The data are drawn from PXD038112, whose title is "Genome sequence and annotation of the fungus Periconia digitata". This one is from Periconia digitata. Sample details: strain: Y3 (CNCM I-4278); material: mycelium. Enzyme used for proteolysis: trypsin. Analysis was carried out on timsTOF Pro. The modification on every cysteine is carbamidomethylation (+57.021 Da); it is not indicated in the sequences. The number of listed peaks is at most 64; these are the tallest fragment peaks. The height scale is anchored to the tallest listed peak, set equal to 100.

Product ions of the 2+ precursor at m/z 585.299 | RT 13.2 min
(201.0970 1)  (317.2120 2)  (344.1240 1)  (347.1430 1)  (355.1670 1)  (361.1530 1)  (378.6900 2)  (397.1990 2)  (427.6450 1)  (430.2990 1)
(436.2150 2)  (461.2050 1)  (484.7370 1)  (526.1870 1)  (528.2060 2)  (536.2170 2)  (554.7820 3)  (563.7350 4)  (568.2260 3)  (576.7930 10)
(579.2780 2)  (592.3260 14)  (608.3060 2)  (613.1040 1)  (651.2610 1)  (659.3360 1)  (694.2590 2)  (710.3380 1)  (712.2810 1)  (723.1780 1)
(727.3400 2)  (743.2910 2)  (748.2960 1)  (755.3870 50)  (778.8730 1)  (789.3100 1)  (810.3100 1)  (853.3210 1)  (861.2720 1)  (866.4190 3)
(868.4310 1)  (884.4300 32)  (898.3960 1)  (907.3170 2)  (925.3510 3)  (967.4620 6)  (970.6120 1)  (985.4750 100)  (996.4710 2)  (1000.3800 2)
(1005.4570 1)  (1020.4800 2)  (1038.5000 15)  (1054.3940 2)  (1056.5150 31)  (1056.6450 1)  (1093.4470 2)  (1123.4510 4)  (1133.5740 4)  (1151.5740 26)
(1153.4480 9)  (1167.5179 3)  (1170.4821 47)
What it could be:
1. IATEYVSGTTK (near certain, 99%)
Elemental formula: C51H84N12O19
Source protein: Uncharacterized protein (PDIGIT_LOCUS7240, A0A9W4UDH1)
Taxon: Periconia digitata
Neutral mass: 1168.583 Da
Fragment annotation:
592.3260: y6
755.3870: y7 +Y
884.4300: y8 +E
985.4750: y9 +T
1056.5150: y10 +A
866.4190: y8-H2O
967.4620: y9-H2O
1038.5000: y10-H2O
659.3360: b6-H2O
576.7930: prec-NH3(2+)